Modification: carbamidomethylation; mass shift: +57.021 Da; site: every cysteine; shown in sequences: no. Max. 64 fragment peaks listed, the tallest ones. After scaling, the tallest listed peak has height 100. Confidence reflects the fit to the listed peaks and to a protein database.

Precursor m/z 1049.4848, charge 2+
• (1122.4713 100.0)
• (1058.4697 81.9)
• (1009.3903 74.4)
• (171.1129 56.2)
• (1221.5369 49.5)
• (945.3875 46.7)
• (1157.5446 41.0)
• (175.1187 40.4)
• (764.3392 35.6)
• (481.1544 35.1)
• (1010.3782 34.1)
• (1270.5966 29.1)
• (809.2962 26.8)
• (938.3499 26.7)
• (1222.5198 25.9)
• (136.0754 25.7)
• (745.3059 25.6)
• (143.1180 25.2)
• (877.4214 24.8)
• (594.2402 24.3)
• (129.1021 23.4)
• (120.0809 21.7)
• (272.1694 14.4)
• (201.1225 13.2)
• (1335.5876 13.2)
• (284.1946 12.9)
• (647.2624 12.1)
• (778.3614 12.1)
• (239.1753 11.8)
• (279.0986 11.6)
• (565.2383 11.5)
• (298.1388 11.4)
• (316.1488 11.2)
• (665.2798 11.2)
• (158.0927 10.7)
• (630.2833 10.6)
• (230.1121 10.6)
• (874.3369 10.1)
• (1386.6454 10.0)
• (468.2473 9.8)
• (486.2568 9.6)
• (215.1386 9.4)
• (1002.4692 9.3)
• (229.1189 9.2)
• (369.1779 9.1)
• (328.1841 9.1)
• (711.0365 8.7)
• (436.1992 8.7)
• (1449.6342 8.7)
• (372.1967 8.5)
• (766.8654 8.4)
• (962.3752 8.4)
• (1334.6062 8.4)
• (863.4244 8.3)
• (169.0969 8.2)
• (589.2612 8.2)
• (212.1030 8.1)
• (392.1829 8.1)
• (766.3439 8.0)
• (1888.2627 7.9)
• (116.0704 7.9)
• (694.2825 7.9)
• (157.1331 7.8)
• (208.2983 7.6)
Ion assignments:
y9	1122.47
y9-CH4SO	1058.47
y8	1009.39
b2	171.11
y10	1221.54
y8-CH4SO	945.39
y10-CH4SO	1157.54
y1	175.12
b7	764.34
int. SDYD	481.15
y6	809.30
y7	938.35
immonium Y	136.08
y6-CH4SO	745.31
a2	143.12
b8	877.42
int. LS	201.12
b3	284.19
int. DY	279.10
y4	565.24
int. LSD-H2O	298.14
int. LSD	316.15
y1-NH3	158.09
y5-CH4SO	630.28
b5-H2O	468.25
b5	486.26
int. DL	229.12
int. DLV	328.18
y3	436.20
y12	1449.63
y3-CH4SO	372.20
y11	1334.61
int. YDL	392.18
y5	694.28
Call: VALSDYDLVLAEDEEM[+15.9949]NR (prob. 0.99)
Mods: oxidation on M16
Elemental formula: C88H140N22O35S
Calculated monoisotopic mass: 2096.9572 Da
Precursor mass error: -1.0 ppm
Precursor neutral mass: 2096.955 Da

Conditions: In terms of species, the sample is from Homo sapiens. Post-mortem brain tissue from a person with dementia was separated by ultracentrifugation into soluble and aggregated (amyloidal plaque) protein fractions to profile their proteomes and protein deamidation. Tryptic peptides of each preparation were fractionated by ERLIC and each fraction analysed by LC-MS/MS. Recorded for this sample: run type: fraction series; material: post-mortem brain tissue; clinical group: dementia; fraction: ERLIC fraction 13. Fragmentation mode: HCD.